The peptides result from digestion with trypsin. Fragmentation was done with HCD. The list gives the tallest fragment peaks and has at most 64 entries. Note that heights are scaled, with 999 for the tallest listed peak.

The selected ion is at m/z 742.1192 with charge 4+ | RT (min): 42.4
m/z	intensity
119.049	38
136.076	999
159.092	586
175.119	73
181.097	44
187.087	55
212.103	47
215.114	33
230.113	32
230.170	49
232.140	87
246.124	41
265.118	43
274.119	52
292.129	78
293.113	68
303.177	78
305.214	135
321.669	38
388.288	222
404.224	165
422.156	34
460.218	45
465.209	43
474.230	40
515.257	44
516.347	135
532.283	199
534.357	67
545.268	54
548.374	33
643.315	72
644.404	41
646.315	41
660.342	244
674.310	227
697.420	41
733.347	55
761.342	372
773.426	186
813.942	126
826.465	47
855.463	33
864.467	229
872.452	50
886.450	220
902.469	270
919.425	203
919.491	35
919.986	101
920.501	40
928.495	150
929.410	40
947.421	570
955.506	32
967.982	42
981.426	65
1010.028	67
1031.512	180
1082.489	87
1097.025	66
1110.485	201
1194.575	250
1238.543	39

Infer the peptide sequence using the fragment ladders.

The precursor is at m/z 742.1192, its charge is 4+, and its neutral mass is 2964.448 Da.

With water plus a proton (19.018) as the starting point, the y ladder from the C-terminus reads:
y1 175.119: +156.101 = R
y2 232.140: +57.021 = G
y3 303.177: +71.037 = A
y4 404.224: +101.047 = T
y5 532.283: +128.059 = Q
y6 660.342: +128.059 = Q
y7 773.426: +113.084 = L/I
y8 902.469: +129.043 = E
y9 1031.512: +129.043 = E
y10 1194.575: +163.063 = Y
From the final y ion to the whole peptide (MH+): 1770.88 = residues left unassigned

Reading from the N-terminal end, the b series starts at a proton (1.007):
b 474.230: +473.223 = residues left unassigned
b 545.268: +71.038 = A
b 674.310: +129.042 = E
b 761.342: +87.032 = S
b 947.421: +186.079 = W
b 1110.485: +163.064 = Y
b 1238.543: +128.058 = Q

b 1238.543 plus y 1194.575 differs from the neutral mass plus two protons by 533.34 = a gap that could be K(+304.21) + T

That gives (473.223 Da)AESWYQ(533.34 Da)YEELQQTAGR; these steps do not settle the rest. Any L could be I.

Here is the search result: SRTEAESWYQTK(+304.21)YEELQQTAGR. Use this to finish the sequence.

473.223 = SRTE (calculated 473.223)
533.34 = TK(+304.21) (calculated 533.350)
Whole peptide: calculated 2964.454 Da, measured 2964.448.

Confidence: 99%
Fragment assignments: {"y_1 +R": 175.119, "y_2 +G": 232.140, "y_3 +A": 303.177, "y_4 +T": 404.224, "y_5 +Q": 532.283, "y_6 +Q": 660.342, "y_7 +L": 773.426, "y_8 +E": 902.469, "y_9 +E": 1031.512, "y_10 +Y": 1194.575, "y_11++ +K(+304.21)": 813.942, "y_12++ +T": 864.467, "y_13++ +Q": 928.495, "y_14++ +Y": 1010.028, "b_4": 474.230, "b_5 +A": 545.268, "b_6 +E": 674.310, "b_7 +S": 761.342, "b_8 +W": 947.421, "b_9 +Y": 1110.485, "b_10 +Q": 1238.543, "b_12++ +TK(+304.21)": 886.450, "b_13++ +Y": 967.982, "b_15++ +EE": 1097.025, "y_2-NH3": 215.114, "y_5-NH3": 515.257, "y_6-NH3": 643.315, "y_6-H2O++": 321.669, "y_12-H2O++": 855.463, "y_13-H2O++": 919.491, "y_13-NH3++": 919.986, "b_8-H2O": 929.410, "b_8-H2O++": 465.209, "a_6": 646.315, "a_7": 733.347, "a_8": 919.425, "a_9": 1082.489, "internal QT-H2O": 212.103, "internal QT": 230.113, "internal SW-CO": 246.124, "internal YE-CO": 265.118, "internal SW": 274.119, "internal YQ": 292.129, "internal YE": 293.113, "internal YEE": 422.156, "internal TK(+304.21)-H2O": 516.347, "internal TK(+304.21)": 534.357, "internal TK(+304.21)Y": 697.420, "internal TK(+304.21)YE": 826.465, "imm(Y)": 136.076, "imm(W)": 159.092, "cleaved tag": 305.214}